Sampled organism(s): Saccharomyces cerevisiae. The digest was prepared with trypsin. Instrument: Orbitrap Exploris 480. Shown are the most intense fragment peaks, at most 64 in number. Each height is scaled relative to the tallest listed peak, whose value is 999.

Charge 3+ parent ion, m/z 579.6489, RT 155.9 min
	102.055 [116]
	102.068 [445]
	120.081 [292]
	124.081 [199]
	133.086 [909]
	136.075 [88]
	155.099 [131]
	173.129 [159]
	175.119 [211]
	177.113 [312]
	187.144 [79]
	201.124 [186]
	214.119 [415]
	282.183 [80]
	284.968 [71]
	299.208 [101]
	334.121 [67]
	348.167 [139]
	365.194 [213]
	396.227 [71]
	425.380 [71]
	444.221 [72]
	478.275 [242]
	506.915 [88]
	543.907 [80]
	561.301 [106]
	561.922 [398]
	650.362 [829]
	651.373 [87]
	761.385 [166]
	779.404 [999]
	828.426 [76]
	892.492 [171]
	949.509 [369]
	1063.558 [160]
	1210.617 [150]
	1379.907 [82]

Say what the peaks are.
175.119 → y1 +R
365.194 → y2 +W[Trp->Kynurenin]
478.275 → y3 +I
650.362 → y5 +AT
779.404 → y6 +E
892.492 → y7 +L
949.509 → y8 +G
1063.558 → y9 +N
1210.617 → y10 +F
214.119 → b3 +GGV
348.167 → y2-NH3
396.227 → b5-H2O
828.426 → b9-NH3
173.129 → int(LS-CO)
201.124 → int(LS)
102.055 → immonium E
120.081 → immonium F

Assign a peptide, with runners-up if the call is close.
#1 GGVLSLFNGLEATIW[Trp->Kynurenin]R [probable, 90%]

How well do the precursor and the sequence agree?
The m/z calculates to 579.6492, so the error is -0.5 ppm.

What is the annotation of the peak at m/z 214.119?
The m/z 214.119 peak is b3, meaning the first 3 residues (GGV), charge 1+.

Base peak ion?
m/z 779.404: y6, the last 6 residues (EATIWR), charge 1+.

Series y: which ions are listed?
y1, y2, y3, y5, y6, y7, y8, y9 and y10.